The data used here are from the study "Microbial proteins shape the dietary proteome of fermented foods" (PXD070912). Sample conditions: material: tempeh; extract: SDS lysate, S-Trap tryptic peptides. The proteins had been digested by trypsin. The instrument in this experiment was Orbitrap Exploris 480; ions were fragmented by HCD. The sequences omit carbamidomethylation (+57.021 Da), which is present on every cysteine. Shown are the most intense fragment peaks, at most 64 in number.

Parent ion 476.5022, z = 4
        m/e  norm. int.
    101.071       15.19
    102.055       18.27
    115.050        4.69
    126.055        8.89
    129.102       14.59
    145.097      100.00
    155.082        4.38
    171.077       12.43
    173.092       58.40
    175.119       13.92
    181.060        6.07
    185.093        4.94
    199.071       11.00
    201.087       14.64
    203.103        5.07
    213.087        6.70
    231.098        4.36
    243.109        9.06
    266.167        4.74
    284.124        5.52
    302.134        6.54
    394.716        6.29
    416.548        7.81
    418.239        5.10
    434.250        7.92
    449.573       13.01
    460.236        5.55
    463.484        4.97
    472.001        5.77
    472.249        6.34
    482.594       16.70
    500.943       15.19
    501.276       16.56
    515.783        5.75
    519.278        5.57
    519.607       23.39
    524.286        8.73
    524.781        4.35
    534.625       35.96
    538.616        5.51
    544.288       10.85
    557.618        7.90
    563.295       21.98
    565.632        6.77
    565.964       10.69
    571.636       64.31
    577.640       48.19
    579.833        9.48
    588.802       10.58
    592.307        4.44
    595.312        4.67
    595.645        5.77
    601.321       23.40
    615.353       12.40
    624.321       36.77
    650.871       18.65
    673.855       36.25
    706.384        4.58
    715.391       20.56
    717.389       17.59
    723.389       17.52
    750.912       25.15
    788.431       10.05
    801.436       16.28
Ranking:
* TAETAEAAKNKAGEIKDR	very high
Calculated monoisotopic mass: 1901.9807 Da
Precursor error: -0.5 ppm
Matched intensity: 57%
Backbone bonds with an ion: 15 of 17
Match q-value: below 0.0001
Observed mass: 1901.980 Da
Residues whose order the peaks leave open: N10-K11, G13-E14
Fragment assignments: 145.10 (a2); 173.09 (b2); 577.64 (y16+++); 534.63 (y15+++); 750.91 (y14++); 601.32 (y17+++); 715.39 (y13++); 650.87 (y12++); 102.06 (imm. E); 717.39 (y6); 501.28 (y14+++ isotope); 801.44 (y15++); 500.94 (y14+++); 201.09 (int. AE); 175.12 (y1); 615.35 (y11++); 788.43 (y7); 579.83 (y10++); 434.25 (y12+++); 213.09 (int. ET-H2O); 302.13 (b3); 472.25 (precursor-NH3++++); 394.72 (y7++); 472.00 (precursor-H2O++++); 515.78 (y9++); 284.12 (b3-H2O); 538.62 (b16+++); 418.24 (y3); 203.10 (int. ET-CO); 266.17 (y4++); 706.38 (y13-H2O++); 155.08 (b2-H2O); 231.10 (int. ET)